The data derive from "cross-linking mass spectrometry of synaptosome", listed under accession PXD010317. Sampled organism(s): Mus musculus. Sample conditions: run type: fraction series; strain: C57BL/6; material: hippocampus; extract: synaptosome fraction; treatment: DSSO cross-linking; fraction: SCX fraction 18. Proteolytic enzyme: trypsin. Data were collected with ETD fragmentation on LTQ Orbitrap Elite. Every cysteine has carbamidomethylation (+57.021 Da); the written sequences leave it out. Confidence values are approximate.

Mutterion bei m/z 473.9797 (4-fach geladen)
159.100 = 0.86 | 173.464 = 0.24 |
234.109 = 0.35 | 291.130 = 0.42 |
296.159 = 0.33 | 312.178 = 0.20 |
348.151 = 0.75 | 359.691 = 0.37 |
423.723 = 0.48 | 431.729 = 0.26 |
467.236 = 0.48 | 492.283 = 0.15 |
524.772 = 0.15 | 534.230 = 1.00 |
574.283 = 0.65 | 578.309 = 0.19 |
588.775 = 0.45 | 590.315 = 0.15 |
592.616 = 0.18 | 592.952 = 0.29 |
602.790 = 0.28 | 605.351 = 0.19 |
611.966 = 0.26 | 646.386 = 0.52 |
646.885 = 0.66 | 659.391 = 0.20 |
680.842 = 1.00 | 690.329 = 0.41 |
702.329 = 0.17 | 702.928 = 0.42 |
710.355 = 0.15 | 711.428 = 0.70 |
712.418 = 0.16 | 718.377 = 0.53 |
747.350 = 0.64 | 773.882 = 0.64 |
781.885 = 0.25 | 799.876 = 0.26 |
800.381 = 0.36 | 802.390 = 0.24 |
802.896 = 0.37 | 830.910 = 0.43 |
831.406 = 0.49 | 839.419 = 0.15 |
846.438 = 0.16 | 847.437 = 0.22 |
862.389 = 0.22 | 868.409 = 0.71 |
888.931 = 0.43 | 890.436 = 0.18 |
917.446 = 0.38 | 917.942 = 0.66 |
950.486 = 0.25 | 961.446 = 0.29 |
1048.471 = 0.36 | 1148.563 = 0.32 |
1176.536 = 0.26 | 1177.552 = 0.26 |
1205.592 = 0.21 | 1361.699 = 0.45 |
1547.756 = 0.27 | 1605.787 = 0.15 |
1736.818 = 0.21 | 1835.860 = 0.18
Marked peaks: z1 159.100, c2 234.109, c3 291.130, z2 296.159, y2 312.178, c4 348.151, z6^2 359.691, z7^2 423.723, z8^2 467.236, z4 492.283, c5 534.230, z10^2 574.283, c11^2 588.775, z16^3 592.616, z16^3 iso1 592.952, z11^2 602.790, y5 605.351, z12^2 680.842, c6 690.329, z6 718.377, c7 747.350, z13^2 773.882, c15^2 799.876, c15^2 iso1 800.381, z14^2 802.390, z14^2 iso1 802.896, z15^2 830.910, z15^2 iso1 831.406, z7 846.438, z7+1 847.437, c8 862.389, c16^2 868.409, c9 961.446, c10 1048.471, z10+1 1148.563, c11 1176.536, z11+1 1205.592, z12+1 1361.699
Interpretation: TDGGWRGDVSQEPVPHR
Chance of being right: 99%
Elemental formula: C80H121N27O27 | Calculated monoisotopic mass: 1891.8925 Da | Mass error: -1.5 ppm | Cleavages seen: 14 of 16 | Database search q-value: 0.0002 | Protein match: AP-4 complex accessory subunit RUSC1 (Rusc1, Q8BG26) | Protein positions: 287-303 | Protein's organism: Mus musculus | Order taken from the database: E12-P13, V14-P15